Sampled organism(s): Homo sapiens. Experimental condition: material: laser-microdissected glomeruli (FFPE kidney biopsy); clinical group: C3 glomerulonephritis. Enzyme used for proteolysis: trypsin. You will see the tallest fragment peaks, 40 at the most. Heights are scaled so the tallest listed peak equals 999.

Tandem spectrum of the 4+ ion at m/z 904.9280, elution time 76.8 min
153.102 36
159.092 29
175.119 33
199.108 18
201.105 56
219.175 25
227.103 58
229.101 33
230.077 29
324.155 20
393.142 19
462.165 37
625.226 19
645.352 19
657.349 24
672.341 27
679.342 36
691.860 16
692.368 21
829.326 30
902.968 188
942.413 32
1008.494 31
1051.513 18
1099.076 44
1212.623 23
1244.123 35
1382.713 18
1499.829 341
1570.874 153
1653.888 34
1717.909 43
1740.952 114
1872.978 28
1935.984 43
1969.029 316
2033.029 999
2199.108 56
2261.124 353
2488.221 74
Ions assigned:
- y1, 175.119
- y11++, 645.352
- y13, 1499.829
- y14, 1570.874
- y15, 1717.909
- y16++, 902.968
- y17, 1935.984
- y18, 2033.029
- y20, 2261.124
- y22++, 1244.123
- b2, 230.077
- b3, 393.142
- b6, 829.326
- b7, 942.413
- y16-CH4SO, 1740.952
- y18-CH4SO, 1969.029
- b4-H2O, 462.165
- b5-H2O, 625.226
- int TP, 199.108
- int PM-CO, 201.105
- int PE, 227.103
- int PM, 229.101
- int PEP, 324.155
- W immonium, 159.092
Candidate: NDYSYWLSTPEPMPMSM[+15.9949]APITGENIRPFISR
Est. probability: 0.90
Calculated mass: 3615.6836 Da | Precursor mass error: -0.2 ppm | Explained intensity: 85% | Cleavages seen: 14 of 30 | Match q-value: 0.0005 | From protein: Collagen alpha-1(IV) chain (COL4A1, P02462) | Observed mass: 3615.683 Da | Residues the ladder does not order: N1-D2, S4-W6, S8-T9, P10-E11, P12-M13, P19-I20, T21-S30